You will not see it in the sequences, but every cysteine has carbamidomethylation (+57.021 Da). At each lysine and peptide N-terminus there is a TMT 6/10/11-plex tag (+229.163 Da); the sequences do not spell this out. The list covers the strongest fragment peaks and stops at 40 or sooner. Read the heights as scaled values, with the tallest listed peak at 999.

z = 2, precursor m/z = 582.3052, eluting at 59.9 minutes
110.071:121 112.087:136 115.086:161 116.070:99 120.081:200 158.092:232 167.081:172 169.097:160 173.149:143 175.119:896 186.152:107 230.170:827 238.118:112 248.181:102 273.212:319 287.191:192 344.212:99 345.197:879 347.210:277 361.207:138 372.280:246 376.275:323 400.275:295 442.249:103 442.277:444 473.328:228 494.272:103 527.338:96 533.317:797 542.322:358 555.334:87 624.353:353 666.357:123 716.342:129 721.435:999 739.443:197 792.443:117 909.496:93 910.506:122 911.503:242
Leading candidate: DPLS(+79.97)PAVR, probability 0.99
Mods: phosphorylation on S4; Theoretical neutral mass: 1162.5950 Da; Precursor mass error: +0.7 ppm; Explained intensity: 57%; Cleavages seen: 5 of 7; From protein: Mitochondrial fission regulator 2 (MTFR2, Q6P444); Location: 116-123; Taxon: Homo sapiens
Marked peaks:
110.071 121 ?
112.087 136 imm R-17
115.086 161 ?
116.070 99 ?
120.081 200 ?
158.092 232 y1-17
167.081 172 ?
169.097 160 int PA
173.149 143 ?
175.119 896 y1
186.152 107 ?
230.170 827 intact tag
238.118 112 ?
248.181 102 ?
273.212 319 ?
287.191 192 ?
344.212 99 ?
345.197 879 b1
347.210 277 ?
361.207 138 ?
372.280 246 ?
376.275 323 ?
400.275 295 ?
442.249 103 b2
442.277 444 y4
473.328 228 ?
494.272 103 ?
527.338 96 a3
533.317 797 p-98(2+)
542.322 358 ?
555.334 87 b3
624.353 353 b4-98
666.357 123 ?
716.342 129 ?
721.435 999 y7-98
739.443 197 ?
792.443 117 b6-98
909.496 93 ?
910.506 122 ?
911.503 242 ?

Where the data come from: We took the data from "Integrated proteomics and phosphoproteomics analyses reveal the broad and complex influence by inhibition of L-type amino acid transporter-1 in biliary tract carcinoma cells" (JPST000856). The biological material was derived from Homo sapiens. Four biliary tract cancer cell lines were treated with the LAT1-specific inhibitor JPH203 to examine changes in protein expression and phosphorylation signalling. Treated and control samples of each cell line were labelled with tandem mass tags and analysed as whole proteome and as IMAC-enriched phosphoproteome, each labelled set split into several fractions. Conditions of this sample: strain: HuCCT1; material: biliary tract cancer cells; extract: IMAC phosphopeptide enrichment. The proteins had been digested by trypsin. The instrument was Q Exactive.